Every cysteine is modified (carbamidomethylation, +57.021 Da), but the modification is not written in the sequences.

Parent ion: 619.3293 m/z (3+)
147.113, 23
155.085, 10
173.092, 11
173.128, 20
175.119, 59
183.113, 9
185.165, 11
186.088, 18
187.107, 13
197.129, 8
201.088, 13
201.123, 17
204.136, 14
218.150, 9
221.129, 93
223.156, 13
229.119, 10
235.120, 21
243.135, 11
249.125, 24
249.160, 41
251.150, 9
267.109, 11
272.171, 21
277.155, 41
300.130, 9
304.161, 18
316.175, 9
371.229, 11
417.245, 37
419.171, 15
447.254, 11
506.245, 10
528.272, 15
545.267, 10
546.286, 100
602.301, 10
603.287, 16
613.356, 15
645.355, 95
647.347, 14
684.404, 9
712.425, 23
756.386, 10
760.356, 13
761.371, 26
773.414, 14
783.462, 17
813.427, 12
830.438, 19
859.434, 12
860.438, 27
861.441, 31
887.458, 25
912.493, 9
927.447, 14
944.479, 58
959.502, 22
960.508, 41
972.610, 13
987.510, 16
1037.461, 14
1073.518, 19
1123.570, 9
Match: LKELEVAEGGGQVELER (secure, 99%)
Modified residues: none | Chemical formula: C79H134N22O29 | Monoisotopic mass: 1854.9687 Da | Precursor mass error: -1.4 ppm | Backbone bonds with an ion: 13 of 16 | Taxon: Rattus norvegicus
Fragment annotation:
| m/z | ion |
|---|---|
| 546.29 | y4 |
| 645.36 | y5 |
| 175.12 | y1 |
| 944.48 | y9 |
| 417.25 | y3 |
| 887.46 | y8 |
| 712.43 | b6 |
| 1073.52 | y10 |
| 830.44 | y7 |
| 304.16 | y2 |
| 186.09 | internal-GQ |
| 783.46 | b7 |
| 201.12 | internal-EV-CO |
| 528.27 | y4-H2O |
| 613.36 | b5 |
| 773.41 | y6 |
| 927.45 | y9-NH3 |
| 201.09 | internal-AE |
| 243.14 | internal-EL |
| 173.09 | internal-AE-CO |
| 371.23 | b3 |
| 229.12 | internal-EV |
| 756.39 | y6-NH3 |
| 300.13 | internal-GGGQ |

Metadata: Material from Rattus norvegicus was analysed. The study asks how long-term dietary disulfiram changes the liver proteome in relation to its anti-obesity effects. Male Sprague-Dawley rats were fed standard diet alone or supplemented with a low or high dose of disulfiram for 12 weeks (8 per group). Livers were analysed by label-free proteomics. The sample: strain: Sprague-Dawley; material: liver; treatment: disulfiram; dose: 100 mg/kg body weight; medium: standard diet; time: 12 weeks. The protease here was trypsin. Fragment spectra were generated by HCD and measured on Q Exactive.